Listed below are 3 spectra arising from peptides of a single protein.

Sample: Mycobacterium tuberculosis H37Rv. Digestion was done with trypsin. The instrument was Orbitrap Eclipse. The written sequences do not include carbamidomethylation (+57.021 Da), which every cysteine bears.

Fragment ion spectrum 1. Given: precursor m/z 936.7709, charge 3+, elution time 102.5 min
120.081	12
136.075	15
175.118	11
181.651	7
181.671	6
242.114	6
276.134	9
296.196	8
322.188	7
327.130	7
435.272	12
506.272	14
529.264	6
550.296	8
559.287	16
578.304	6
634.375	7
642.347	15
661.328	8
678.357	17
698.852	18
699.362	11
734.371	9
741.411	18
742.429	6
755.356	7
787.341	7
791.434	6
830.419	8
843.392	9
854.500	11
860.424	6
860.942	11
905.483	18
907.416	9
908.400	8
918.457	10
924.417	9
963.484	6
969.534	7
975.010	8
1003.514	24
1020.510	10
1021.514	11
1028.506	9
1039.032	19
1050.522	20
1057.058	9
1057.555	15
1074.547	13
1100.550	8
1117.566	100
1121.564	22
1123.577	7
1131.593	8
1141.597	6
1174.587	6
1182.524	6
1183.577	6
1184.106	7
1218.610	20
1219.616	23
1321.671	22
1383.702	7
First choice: QKDEM[+15.9949]YIFQGGNYTPDNIQDLFR 99%
Identified fragments:
120.081	12	b2-H2O++
136.075	15	immonium Y
175.118	11	y1+
181.651	7	none
181.671	6	none
242.114	6	b4-H2O++
276.134	9	none
296.196	8	none
322.188	7	y2+
327.130	7	internal PDN
435.272	12	y3+
506.272	14	none
529.264	6	none
550.296	8	y4+
559.287	16	y9++
578.304	6	none
634.375	7	none
642.347	15	none
661.328	8	y5-NH3+
678.357	17	y5+
698.852	18	none
699.362	11	none
734.371	9	none
741.411	18	none
742.429	6	none
755.356	7	none
787.341	7	b13-NH3++
791.434	6	y6+
830.419	8	none
843.392	9	none
854.500	11	none
860.424	6	none
860.942	11	none
905.483	18	y7+
907.416	9	none
908.400	8	none
918.457	10	none
924.417	9	b7+
963.484	6	none
969.534	7	none
975.010	8	none
1003.514	24	none
1020.510	10	y8+
1021.514	11	y8+ isotope
1028.506	9	none
1039.032	19	none
1050.522	20	none
1057.058	9	none
1057.555	15	none
1074.547	13	none
1100.550	8	y9-NH3+
1117.566	100	y9+
1121.564	22	none
1123.577	7	none
1131.593	8	none
1141.597	6	none
1174.587	6	none
1182.524	6	b9-NH3+
1183.577	6	none
1184.106	7	none
1218.610	20	y10+
1219.616	23	y10+ isotope
1321.671	22	none
1383.702	7	none

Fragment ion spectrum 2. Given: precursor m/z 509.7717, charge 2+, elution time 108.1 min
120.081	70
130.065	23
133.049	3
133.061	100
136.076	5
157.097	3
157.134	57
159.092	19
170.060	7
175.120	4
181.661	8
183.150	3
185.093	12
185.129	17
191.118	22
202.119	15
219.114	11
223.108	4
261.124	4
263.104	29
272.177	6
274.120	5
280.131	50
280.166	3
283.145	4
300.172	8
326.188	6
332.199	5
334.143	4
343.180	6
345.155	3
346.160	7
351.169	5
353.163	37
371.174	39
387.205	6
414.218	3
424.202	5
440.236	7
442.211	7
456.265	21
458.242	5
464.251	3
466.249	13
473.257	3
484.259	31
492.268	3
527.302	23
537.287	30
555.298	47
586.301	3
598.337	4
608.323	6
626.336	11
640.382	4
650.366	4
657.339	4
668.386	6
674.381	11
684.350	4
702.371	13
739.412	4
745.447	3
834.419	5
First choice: ALPSWLAFN 99%
Identified fragments:
120.081	70	immonium F
130.065	23	none
133.049	3	none
133.061	100	y1+
136.076	5	none
157.097	3	internal PS-CO
157.134	57	a2+
159.092	19	immonium W
170.060	7	none
175.120	4	none
181.661	8	none
183.150	3	none
185.093	12	internal PS
185.129	17	b2+
191.118	22	internal AF-CO
202.119	15	none
219.114	11	internal AF
223.108	4	none
261.124	4	none
263.104	29	y2-NH3+
272.177	6	internal WL-CO
274.120	5	internal SW
280.131	50	y2+
280.166	3	none
283.145	4	none
300.172	8	internal WL
326.188	6	none
332.199	5	internal LAF
334.143	4	y3-NH3+
343.180	6	none
345.155	3	none
346.160	7	none
351.169	5	y3+
353.163	37	internal PSW-H2O
371.174	39	internal PSW
387.205	6	internal SWL
414.218	3	none
424.202	5	none
440.236	7	none
442.211	7	none
456.265	21	none
458.242	5	internal SWLA
464.251	3	y4+
466.249	13	none
473.257	3	none
484.259	31	internal LPSW
492.268	3	none
527.302	23	a5+
537.287	30	b5-H2O+
555.298	47	b5+
586.301	3	none
598.337	4	none
608.323	6	none
626.336	11	none
640.382	4	a6+
650.366	4	b6-H2O+
657.339	4	none
668.386	6	b6+
674.381	11	none
684.350	4	none
702.371	13	none
739.412	4	b7+
745.447	3	none
834.419	5	y7+

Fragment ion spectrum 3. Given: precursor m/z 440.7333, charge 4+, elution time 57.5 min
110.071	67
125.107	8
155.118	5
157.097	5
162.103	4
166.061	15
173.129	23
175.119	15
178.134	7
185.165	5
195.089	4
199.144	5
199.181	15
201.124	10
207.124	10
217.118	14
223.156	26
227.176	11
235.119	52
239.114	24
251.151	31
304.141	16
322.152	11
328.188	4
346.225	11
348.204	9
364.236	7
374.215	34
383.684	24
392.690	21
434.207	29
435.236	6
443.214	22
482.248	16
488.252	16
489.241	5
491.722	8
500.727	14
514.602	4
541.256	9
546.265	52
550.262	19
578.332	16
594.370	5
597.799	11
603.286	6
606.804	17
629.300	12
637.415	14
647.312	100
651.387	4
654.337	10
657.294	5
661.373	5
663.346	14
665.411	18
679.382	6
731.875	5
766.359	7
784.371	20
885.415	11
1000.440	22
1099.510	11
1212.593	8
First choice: LSPHLLVDTHTGDQAR 99%
Identified fragments:
110.071	67	immonium H
125.107	8	none
155.118	5	none
157.097	5	none
162.103	4	none
166.061	15	none
173.129	23	a2+
175.119	15	y1+
178.134	7	none
185.165	5	none
195.089	4	none
199.144	5	none
199.181	15	internal LL-CO
201.124	10	b2+
207.124	10	internal PH-CO
217.118	14	none
223.156	26	internal HL-CO
227.176	11	internal LL
235.119	52	internal PH
239.114	24	internal TH
251.151	31	internal HL
304.141	16	internal SPH-H2O
322.152	11	internal SPH
328.188	4	internal LVD
346.225	11	none
348.204	9	internal PHL
364.236	7	internal HLL
374.215	34	y3+
383.684	24	y7-H2O++
392.690	21	y7++
434.207	29	y8-H2O++
435.236	6	b4+
443.214	22	y8++
482.248	16	none
488.252	16	y13+++
489.241	5	y4+
491.722	8	y9-H2O++
500.727	14	y9++
514.602	4	none
541.256	9	y10-H2O++
546.265	52	y5+
550.262	19	y10++
578.332	16	none
594.370	5	none
597.799	11	y11-H2O++
603.286	6	none
606.804	17	y11++
629.300	12	y6-H2O+
637.415	14	none
647.312	100	y6+
651.387	4	none
654.337	10	y12-H2O++
657.294	5	none
661.373	5	none
663.346	14	y12++
665.411	18	none
679.382	6	none
731.875	5	y13++
766.359	7	y7-H2O+
784.371	20	y7+
885.415	11	y8+
1000.440	22	y9+
1099.510	11	y10+
1212.593	8	y11+

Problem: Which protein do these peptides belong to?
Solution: Possible lipoprotein LprO (lprO, O07423).

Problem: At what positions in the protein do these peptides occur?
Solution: LSPHLLVDTHTGDQAR (101-116), QKDEMYIFQGGNYTPDNIQDLFR (288-310), ALPSWLAFN (361-369).

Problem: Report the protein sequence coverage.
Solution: In residues: 48 of 369, or 13%.